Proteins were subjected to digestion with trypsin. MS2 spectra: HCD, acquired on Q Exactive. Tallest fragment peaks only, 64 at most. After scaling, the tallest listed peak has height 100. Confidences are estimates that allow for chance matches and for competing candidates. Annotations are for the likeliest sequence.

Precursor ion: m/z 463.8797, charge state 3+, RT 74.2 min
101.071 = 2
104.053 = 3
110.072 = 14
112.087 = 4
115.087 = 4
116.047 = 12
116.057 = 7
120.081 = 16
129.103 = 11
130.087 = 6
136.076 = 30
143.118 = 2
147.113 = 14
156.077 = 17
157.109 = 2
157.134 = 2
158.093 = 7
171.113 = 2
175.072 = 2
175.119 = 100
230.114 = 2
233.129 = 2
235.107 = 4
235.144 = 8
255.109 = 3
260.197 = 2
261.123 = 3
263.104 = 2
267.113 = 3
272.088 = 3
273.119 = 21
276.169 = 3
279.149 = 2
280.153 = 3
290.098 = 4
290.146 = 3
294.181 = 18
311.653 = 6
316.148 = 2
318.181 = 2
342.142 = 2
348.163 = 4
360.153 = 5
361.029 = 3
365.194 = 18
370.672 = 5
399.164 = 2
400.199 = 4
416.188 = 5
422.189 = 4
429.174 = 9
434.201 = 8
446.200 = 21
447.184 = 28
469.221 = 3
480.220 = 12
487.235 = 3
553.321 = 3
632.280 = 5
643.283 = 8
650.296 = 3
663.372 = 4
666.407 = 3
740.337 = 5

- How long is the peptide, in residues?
  It has 10 residues.

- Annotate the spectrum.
  * 175.119 = y1
* 136.076 = imm(Y)
* 365.194 = y2
* 110.072 = imm(H)
* 480.220 = y3
* 643.283 = y4
* 235.144 = a2
* 158.093 = y1-NH3
* 740.337 = y5
* 370.672 = y5(2+)
* 632.280 = b5-H2O
* 400.199 = b3
* 348.163 = y2-NH3
* 112.087 = imm(R-NH3)
* 487.235 = b4
* 469.221 = b4-H2O
* 261.123 = int. YP
* 650.296 = b5
* 233.129 = int. YP-CO
* 157.109 = y1-H2O

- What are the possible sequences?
  1. YVHSYPYDW(kyn)R: 0.90